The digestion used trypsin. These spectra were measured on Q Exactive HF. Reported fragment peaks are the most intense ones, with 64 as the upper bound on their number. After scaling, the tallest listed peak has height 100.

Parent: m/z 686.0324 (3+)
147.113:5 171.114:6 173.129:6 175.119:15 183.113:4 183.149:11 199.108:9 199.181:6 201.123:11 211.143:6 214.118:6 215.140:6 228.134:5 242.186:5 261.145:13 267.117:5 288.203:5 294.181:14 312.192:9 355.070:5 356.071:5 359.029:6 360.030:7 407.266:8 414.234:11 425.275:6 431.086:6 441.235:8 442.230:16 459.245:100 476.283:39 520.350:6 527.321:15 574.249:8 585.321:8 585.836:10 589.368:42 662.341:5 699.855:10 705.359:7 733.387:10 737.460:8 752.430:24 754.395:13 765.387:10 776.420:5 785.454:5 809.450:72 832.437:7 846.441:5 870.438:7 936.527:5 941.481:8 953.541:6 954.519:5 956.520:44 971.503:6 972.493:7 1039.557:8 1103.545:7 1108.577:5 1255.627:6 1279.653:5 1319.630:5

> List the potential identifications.
  IKADVPLSEM(+15.99)FGYISTLR - confident, 99%

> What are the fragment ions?
- 173.13: internal LS-CO
- 175.12: y1
- 183.11: internal LS-H2O
- 183.15: internal PL-CO
- 201.12: internal LS
- 211.14: internal PL
- 215.14: internal TL
- 242.19: b2
- 288.20: y2
- 414.23: internal KADV
- 476.28: y4
- 527.32: b5
- 589.37: y5
- 733.39: y13-CH4SO++
- 737.46: b7
- 752.43: y6
- 765.39: y13++
- 809.45: y7
- 941.48: b17++
- 953.54: b9
- 956.52: y8
- 1039.56: y9-CH4SO
- 1103.55: y9
- 1255.63: y11-CH4SO
- 1319.63: y11

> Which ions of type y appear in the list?
y1, y2, y4, y5, y6, y7, y8, y9, y11 and y13.